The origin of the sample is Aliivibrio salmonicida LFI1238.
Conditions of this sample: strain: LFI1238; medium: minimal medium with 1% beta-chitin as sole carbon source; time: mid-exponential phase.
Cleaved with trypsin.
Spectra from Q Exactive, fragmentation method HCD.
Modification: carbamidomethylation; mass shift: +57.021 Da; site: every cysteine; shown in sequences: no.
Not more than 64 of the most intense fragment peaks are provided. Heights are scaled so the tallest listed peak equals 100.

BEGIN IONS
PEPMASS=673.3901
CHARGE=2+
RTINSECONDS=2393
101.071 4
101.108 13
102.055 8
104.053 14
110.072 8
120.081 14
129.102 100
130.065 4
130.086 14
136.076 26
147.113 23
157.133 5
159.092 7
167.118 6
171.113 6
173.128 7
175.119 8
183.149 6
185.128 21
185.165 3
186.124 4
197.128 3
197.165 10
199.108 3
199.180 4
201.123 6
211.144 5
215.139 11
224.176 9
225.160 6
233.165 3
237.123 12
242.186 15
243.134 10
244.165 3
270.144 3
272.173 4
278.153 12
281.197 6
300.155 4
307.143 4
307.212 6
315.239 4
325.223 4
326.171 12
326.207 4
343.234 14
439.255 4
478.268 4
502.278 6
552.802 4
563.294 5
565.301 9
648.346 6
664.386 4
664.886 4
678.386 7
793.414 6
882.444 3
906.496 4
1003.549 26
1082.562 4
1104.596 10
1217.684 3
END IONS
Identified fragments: 101.11 is a1; 104.05 is immonium M; 129.10 is y1-H2O; 130.09 is y1-NH3; 147.11 is y1; 224.18 is b2-H2O; 225.16 is b2-NH3; 242.19 is b2; 278.15 is y2; 315.24 is a3; 325.22 is b3-H2O; 326.17 is int PLD; 326.21 is b3-NH3; 343.23 is b3; 439.26 is int PLDI; 478.27 is y4; 502.28 is y9^2; 552.80 is y10^2; 565.30 is y5; 664.39 is parent-H2O^2; 664.89 is parent-H2O^2+i; 678.39 is y6; 793.41 is y7; 906.50 is y8; 1003.55 is y9; 1104.60 is y10; 1217.68 is y11
Top candidate: KLTPLDISSLMK
Assignment confidence: 0.99
Mods: none | Chemical formula: C60H108N14O18S | Theoretical neutral mass: 1344.7687 Da | Share of listed intensity explained: 57% | Cleavages seen: 10 of 11 | Source protein: UPF0246 protein VSAL_I2547 (VSAL_I2547, B6EKX9) | Precursor neutral mass: 1344.766 Da | Order not fixed by the main ion series: S9-L10